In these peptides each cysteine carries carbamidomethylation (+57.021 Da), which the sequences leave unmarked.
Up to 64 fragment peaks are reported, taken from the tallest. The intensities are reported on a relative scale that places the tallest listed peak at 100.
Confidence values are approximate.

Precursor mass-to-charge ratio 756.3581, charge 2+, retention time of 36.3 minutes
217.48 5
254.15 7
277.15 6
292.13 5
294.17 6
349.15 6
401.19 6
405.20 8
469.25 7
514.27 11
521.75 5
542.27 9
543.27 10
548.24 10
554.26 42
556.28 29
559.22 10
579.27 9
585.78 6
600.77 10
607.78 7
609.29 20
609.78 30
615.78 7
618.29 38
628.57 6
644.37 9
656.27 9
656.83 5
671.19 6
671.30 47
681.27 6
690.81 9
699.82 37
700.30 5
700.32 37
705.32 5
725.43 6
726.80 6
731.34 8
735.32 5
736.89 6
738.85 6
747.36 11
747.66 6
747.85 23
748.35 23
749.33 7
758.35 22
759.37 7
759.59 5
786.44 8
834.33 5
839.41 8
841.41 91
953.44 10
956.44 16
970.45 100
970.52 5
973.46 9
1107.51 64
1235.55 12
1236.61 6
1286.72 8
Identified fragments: y3 +FFR (469.25); y4 +S (556.28); y8 (970.45); y9 +H (1107.51); y9 2+ (554.26); y10 +Q (1235.55); y10 2+ (618.29); y11 2+ +Y (699.82); b2 +IY (277.15); b3 +Q (405.20); b4 +H (542.27); b5 +E (671.30); b7 +GI (841.41); b8 +N(+0.98) (956.44); y8-NH3 (953.44); y10-H2O 2+ (609.29); y10-NH3 2+ (609.78); y11-H2O 2+ (690.81); precursor-H2O 2+ (747.36); precursor-NH3 2+ (747.85); y11 2+ isotope (700.32); precursor-NH3 2+ isotope (748.35)
Top hit: IYQHEGIN(+0.98)SFFR [95%]
Modifications: deamidation on N8; Elemental formula: C70H98N18O20; Monoisotopic mass: 1510.7205 Da; Precursor mass error: -12.4 ppm; Share of listed intensity explained: 69%; Bond coverage: 8 of 11; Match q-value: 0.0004; Precursor neutral mass: 1510.702 Da

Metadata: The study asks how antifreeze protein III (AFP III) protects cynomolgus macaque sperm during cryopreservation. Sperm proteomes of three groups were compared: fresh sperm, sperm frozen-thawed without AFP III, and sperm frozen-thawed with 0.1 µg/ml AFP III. Conditions of this sample: organism: Macaca fascicularis; material: sperm. The digest was prepared with trypsin. Note that the instrument was timsTOF Pro.